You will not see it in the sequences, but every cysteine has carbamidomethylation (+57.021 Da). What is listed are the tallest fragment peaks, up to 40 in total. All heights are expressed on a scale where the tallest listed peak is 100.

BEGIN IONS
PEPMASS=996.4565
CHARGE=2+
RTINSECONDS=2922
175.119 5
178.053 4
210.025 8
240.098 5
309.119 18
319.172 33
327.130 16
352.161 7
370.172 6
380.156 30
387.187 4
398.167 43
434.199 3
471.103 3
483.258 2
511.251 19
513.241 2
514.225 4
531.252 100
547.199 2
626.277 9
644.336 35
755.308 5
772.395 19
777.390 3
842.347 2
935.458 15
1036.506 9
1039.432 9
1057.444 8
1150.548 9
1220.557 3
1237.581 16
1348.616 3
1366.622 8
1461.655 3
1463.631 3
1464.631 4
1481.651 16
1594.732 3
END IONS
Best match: (-17.03)-QQSALDESNTYQLPDGSR
Certainty: near certain
Elemental formula: C82H126N24O34
Calculated monoisotopic mass: 1990.8868 Da
Explained intensity: 94%
Bonds covered: 15 of 17
From protein: Actin-like protein 8 (ACTL8, Q9H568)
Protein positions: 228-245
Organism: Homo sapiens
Neutral mass: 1990.898 Da
Matched peaks:
ion	m/z
y5	531.25
b4	398.17
y6	644.34
y3	319.17
b4-H2O	380.16
b5	511.25
y7	772.40
b3-H2O	309.12
y13	1481.65
y11	1237.58
b3	327.13
y8	935.46
b10-H2O	1039.43
y10	1150.55
b6	626.28
y9	1036.51
y12	1366.62
b10	1057.44
a4	370.17
y1	175.12
b2	240.10
internal-SALD	387.19
y5-NH3	514.23
y13-NH3	1464.63
y11-NH3	1220.56
y4	434.20
b13	1461.66
y12-H2O	1348.62
y14	1594.73
y13-H2O	1463.63
y5-H2O	513.24
a5	483.26
b8	842.35

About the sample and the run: Organism(s): Homo sapiens. Single oocytes lysed in RapiGest, reduced with DTT, alkylated with iodoacetamide, digested with trypsin, desalted on StageTips; label-free LC-MS/MS on a Q Exactive HF. Proteolysis was carried out with trypsin. The spectra come from Q Exactive HF, and fragmentation was by HCD.